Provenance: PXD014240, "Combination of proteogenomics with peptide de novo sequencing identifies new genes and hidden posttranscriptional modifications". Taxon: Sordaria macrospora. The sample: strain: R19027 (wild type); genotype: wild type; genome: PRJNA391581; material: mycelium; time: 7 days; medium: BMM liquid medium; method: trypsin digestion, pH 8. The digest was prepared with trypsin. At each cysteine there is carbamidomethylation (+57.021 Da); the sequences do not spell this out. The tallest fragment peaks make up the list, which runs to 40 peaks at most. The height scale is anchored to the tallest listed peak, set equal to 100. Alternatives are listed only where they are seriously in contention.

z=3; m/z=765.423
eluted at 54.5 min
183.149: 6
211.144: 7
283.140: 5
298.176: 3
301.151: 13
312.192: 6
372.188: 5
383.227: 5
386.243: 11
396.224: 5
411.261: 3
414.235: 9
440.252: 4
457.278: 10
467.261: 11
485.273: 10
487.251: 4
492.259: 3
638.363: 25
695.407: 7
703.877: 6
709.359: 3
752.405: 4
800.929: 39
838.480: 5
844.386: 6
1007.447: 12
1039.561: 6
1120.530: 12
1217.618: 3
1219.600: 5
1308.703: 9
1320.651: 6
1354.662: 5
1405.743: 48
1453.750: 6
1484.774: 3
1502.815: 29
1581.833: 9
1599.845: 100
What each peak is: b4-H2O (283.140) | internal SLP (298.176) | b4 (301.151) | a5 (386.243) | b5-H2O (396.224) | b5 (414.235) | a6 (457.278) | b6-H2O (467.261) | b6 (485.273) | internal PASHV (492.259) | y6 (638.363) | b8 (695.407) | y8 (838.480) | y10 (1039.561) | y13 (1308.703) | y14 (1405.743) | y15-H2O (1484.774) | y15 (1502.815) | y16-H2O (1581.833) | y16 (1599.845)
Peptide call: SGVGIAPLPPPPTANSSLPASHVK 0.90
Modifications: none | Elemental formula: C103H168N28O31 | Explained intensity: 69% | Cleavages seen: 10 of 23 | From protein: General negative regulator of transcription subunit (SMACR_06280, A0A8S9A038) | Location: 347-370 | Taxon: Sordaria macrospora | Neutral mass: 2293.247 Da
Probably mixed in: IPTVLYYDQYQK/2 at m/z 765.89, with b2 (211.144) | b3 (312.192) | b4 (411.261) | y6 (844.386) | y7 (1007.447) | y8 (1120.530) | y9 (1219.600) | y10 (1320.651)